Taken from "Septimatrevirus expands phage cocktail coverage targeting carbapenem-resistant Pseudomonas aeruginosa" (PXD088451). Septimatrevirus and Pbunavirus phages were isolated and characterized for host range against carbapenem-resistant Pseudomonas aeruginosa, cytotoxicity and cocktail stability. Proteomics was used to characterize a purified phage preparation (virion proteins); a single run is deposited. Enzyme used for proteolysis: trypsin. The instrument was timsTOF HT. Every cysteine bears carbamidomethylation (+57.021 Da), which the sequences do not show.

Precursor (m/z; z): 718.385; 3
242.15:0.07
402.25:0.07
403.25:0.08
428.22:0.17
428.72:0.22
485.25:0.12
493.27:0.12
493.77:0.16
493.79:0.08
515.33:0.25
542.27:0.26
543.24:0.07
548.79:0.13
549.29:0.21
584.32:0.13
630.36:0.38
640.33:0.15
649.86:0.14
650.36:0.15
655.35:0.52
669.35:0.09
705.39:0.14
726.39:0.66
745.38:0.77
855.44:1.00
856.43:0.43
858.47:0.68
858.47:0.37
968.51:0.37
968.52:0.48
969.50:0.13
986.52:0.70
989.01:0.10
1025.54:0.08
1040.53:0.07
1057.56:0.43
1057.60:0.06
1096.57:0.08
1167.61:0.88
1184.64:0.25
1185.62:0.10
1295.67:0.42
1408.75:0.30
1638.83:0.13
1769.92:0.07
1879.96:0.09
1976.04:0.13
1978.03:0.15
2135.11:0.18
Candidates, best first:
#1 RADAQIAELQAQIDDLQVR - firm, 99%
PTMs: none; Formula: C90H153N29O32; Theoretical neutral mass: 2152.1236 Da; Bond coverage: 13 of 18; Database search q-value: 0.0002; Precursor neutral mass: 2152.133 Da
Fragment matches: {"y_3": 402.25, "b_8++": 428.22, "y_8-NH3++": 485.25, "y_8++": 493.77, "y_4": 515.33, "b_5": 542.27, "b_10++": 548.79, "b_11++": 584.32, "y_5": 630.36, "y_11++": 649.86, "y_11++ isotope": 650.36, "b_6": 655.35, "b_7": 726.39, "y_6": 745.38, "b_8": 855.44, "y_7": 858.47, "b_9": 968.52, "y_8-NH3": 969.50, "y_8": 986.52, "y_9-NH3": 1040.53, "y_9": 1057.56, "b_10": 1096.57, "b_11": 1167.61, "y_10": 1185.62, "b_12": 1295.67, "b_13": 1408.75, "b_15": 1638.83, "b_17": 1879.96}